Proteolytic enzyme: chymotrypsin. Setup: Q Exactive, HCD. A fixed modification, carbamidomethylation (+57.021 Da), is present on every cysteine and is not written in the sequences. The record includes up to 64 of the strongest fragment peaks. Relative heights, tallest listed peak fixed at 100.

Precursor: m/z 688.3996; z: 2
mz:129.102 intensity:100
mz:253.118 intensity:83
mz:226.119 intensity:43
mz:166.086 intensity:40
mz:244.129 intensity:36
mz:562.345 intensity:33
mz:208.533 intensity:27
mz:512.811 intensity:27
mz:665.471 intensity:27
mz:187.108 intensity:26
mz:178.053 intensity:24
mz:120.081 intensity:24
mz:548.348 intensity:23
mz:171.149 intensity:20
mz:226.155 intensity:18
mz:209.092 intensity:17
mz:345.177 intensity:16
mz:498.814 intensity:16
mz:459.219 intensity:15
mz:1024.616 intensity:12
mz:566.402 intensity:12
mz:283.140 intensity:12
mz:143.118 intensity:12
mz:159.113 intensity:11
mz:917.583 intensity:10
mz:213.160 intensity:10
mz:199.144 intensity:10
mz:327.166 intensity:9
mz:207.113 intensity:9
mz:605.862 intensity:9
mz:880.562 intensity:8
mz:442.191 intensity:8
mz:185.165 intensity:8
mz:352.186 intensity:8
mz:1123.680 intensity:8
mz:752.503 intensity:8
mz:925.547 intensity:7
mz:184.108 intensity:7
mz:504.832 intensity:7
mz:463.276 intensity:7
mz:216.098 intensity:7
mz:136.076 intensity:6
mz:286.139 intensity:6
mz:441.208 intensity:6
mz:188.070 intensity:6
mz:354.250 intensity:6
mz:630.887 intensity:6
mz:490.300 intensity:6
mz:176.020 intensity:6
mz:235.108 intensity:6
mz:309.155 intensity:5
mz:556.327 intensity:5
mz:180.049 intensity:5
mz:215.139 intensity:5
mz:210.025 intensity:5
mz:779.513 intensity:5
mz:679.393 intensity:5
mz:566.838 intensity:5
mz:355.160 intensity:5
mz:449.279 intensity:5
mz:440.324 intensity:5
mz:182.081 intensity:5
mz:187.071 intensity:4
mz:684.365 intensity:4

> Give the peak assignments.
* 166.09 = y1
* 253.12 = y2
* 352.19 = y3
* 917.58 = y8
* 566.84 = y10^2
* 630.89 = y11^2
* 244.13 = b2
* 345.18 = b3
* 459.22 = b4
* 684.37 = b6
* 925.55 = b8
* 463.28 = b8^2
* 1024.62 = b9
* 512.81 = b9^2
* 1123.68 = b10
* 562.35 = b10^2
* 605.86 = b11^2
* 235.11 = y2-18
* 226.12 = b2-18
* 327.17 = b3-18
* 441.21 = b4-18
* 442.19 = b4-17
* 679.39 = parent-18^2
* 159.11 = VS-28 internal
* 171.15 = VV-28 internal
* 185.17 = IV-28 internal
* 187.11 = VS internal
* 199.14 = VV internal
* 213.16 = IV internal
* 216.10 = TN internal
* 226.16 = PK internal
* 354.25 = PKK internal
* 440.32 = KIVV internal
* 566.40 = PKKIV internal
* 665.47 = PKKIVV internal
* 120.08 = immonium F

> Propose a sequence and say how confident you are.
DKTNPKKIVVSF - secure

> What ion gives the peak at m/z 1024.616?
m/z 1024.616 is assigned as b9, that is, the first 9 residues (DKTNPKKIV), charge 1+.

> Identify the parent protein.
VWFD domain-containing protein (A0A1I8H5S9), residues 1365 to 1376 (not unique: other genes encoding it, 3).

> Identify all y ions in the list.
y1, y2, y3, y8, y10 and y11.

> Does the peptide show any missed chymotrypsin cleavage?
No.